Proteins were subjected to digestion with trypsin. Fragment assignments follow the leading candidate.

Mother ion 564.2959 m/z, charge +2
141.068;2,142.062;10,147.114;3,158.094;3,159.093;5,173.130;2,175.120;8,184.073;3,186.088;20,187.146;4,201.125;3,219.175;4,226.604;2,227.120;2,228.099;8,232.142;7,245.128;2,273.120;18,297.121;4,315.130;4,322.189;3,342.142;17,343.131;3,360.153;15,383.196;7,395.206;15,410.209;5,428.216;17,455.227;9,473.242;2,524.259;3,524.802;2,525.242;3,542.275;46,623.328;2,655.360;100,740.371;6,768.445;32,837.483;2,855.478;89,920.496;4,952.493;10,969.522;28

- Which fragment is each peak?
  655.360 y(5) | 855.478 y(7) | 542.275 y(4) | 768.445 y(6) | 969.522 y(8) | 273.120 b(2) | 342.142 b(3)-H2O | 395.206 y(3) | 360.153 b(3) | 952.493 y(8)-NH3 | 455.227 b(4)-H2O | 175.120 y(1) | 232.142 y(2) | 158.094 y(1)-NH3 | 201.125 internal SI | 245.128 a(2) | 173.130 internal SI-CO | 473.242 b(4)

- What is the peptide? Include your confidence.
  [Carbamidomethyl]-TNSILFYGR [85%]